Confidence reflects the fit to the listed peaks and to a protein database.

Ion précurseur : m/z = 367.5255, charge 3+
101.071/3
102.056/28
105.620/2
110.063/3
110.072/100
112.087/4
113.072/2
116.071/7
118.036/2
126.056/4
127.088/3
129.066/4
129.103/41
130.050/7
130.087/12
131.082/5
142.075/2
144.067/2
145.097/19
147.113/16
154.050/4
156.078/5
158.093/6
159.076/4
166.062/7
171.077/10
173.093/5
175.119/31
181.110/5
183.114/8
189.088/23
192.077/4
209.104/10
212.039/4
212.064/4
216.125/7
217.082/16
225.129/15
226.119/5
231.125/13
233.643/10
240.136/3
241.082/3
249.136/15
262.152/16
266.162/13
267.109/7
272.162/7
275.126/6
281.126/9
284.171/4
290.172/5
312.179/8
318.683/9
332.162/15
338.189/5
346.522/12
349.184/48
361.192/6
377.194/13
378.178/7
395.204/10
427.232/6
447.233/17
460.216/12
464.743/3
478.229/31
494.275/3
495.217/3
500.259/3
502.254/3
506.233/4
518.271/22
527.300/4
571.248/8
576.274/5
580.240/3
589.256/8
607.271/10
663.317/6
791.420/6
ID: TAHHNIHE[+14.0157]K
Estimated confidence: likely
Precursor neutral mass: 1099.555 Da
Peak annotations:
110.072	immonium H
129.103	y1-H2O
130.087	y1-NH3
145.097	a2
147.113	y1
173.093	b2
262.152	y4-NH3 2+
272.162	y2-H2O
290.172	y2
427.232	y3
464.743	y7 2+
500.259	y8 2+
502.254	internal HHNI
791.420	y6

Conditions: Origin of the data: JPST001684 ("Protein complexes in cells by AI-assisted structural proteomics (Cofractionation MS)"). Taxon: Bacillus subtilis subsp. subtilis str. 168. Conditions of this sample: strain: 168. The peptides result from digestion with trypsin. Mass spectrometer: Q Exactive.